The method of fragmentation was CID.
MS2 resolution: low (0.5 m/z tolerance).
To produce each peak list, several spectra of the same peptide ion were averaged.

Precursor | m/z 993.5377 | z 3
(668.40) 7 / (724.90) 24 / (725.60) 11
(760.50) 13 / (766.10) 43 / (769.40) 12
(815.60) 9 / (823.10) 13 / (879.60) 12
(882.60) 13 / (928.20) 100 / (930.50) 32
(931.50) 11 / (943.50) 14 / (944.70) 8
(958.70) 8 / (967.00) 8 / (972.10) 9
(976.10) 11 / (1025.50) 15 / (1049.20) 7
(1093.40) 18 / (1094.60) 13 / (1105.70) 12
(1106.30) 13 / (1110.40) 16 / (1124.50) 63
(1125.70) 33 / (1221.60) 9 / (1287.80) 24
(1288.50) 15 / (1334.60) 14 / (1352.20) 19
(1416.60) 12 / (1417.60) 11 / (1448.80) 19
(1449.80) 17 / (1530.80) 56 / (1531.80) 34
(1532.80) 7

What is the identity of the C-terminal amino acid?
K, lysine.

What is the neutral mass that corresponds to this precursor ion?
2977.591 Da, from (m/z − 1.00728) × 3.

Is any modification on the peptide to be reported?
Nope.

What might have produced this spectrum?
SQHLFGVLLEPQVPVIQYGLNQLEEK
Confidence: very strong, 99%

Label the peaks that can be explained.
{"b13++": 724.90, "y6": 760.50, "y13++": 766.10, "b7": 769.40, "y14++": 815.60, "b15++": 823.10, "y15++ or b16++": 879.60, "b8": 882.60, "y16++": 928.20, "y8": 930.50, "y8 iso1": 931.50, "b17++": 943.50, "y25-H2O+++": 958.70, "b18++": 1025.50, "y18++": 1049.20, "y9": 1093.40, "y9 iso1": 1094.60, "y19++": 1105.70, "b20++": 1110.40, "b10": 1124.50, "b10 iso1": 1125.70, "y10 or b11": 1221.60, "b23++": 1287.80, "y11": 1334.60, "b24++": 1352.20, "b25++ or y12-NH3": 1416.60, "b13": 1448.80, "b13 iso1": 1449.80, "y13": 1530.80, "y13 iso1": 1531.80}

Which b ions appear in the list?
b7, b8, b10, b13, b15, b17, b18, b20, b23 and b24.

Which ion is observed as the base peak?
m/z 928.20, ion y16++, the last 16 residues (PQVPVIQYGLNQLEEK), charge 2+.

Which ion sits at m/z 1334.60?
Ion y11 is the peak at m/z 1334.60: the last 11 residues (IQYGLNQLEEK), charge 1+.

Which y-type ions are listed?
y6, y8, y9, y11, y13, y14, y16, y18 and y19.